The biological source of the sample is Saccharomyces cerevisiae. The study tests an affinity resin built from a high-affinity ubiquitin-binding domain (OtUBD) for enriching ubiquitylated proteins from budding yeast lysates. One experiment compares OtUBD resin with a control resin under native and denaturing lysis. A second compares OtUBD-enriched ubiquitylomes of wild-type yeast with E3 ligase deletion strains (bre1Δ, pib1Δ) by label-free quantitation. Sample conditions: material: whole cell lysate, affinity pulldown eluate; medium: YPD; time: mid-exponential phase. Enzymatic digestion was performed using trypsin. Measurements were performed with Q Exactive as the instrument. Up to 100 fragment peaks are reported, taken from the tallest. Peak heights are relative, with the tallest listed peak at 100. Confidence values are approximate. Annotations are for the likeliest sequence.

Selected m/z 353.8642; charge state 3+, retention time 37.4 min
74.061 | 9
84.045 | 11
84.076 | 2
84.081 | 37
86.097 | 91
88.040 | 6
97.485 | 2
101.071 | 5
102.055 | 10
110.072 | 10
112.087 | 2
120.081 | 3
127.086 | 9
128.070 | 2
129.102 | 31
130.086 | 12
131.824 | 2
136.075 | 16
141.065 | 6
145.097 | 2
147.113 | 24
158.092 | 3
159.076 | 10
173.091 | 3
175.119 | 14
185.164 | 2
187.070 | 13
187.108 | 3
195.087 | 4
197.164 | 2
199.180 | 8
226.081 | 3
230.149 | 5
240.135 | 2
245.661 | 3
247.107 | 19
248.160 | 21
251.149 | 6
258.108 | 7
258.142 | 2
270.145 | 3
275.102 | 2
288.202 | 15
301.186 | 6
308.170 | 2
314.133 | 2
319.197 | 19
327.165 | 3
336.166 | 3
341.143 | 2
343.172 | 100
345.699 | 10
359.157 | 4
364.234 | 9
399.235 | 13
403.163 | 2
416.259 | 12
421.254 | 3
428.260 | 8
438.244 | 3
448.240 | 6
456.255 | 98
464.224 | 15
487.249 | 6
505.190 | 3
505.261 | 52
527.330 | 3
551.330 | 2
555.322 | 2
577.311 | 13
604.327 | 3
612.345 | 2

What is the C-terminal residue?
Lysine, i.e. K.

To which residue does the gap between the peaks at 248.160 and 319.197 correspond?
The peaks are 71.037 apart, matching alanine (A) with residue mass 71.037.

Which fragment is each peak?
y1 +K 147.113
y1²⁺ 74.061
y2 +T 248.160
y3 +A 319.197
y4 +E 448.240
y5 +G 505.261
y6 +V 604.327
b3 +RAD 343.172
b4 +L 456.255
b5 +V 555.322
b6 +G 612.345
y1-H2O 129.102
y1-NH3 130.086
y2-H2O 230.149
y3-H2O 301.186
y5-H2O 487.249
b4-H2O 438.244
a4 428.260
a5 527.330
int AT-CO 145.097
int AD-CO 159.076
int AT 173.091
int AD 187.070
int GEA 258.108
int GEAT 359.157
immonium E-H2O 84.045
immonium K-NH3 84.081
immonium L/I 86.097
immonium D 88.040
immonium E 102.055
immonium R-NH3 112.087

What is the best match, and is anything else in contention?
RADLVGEATK 99%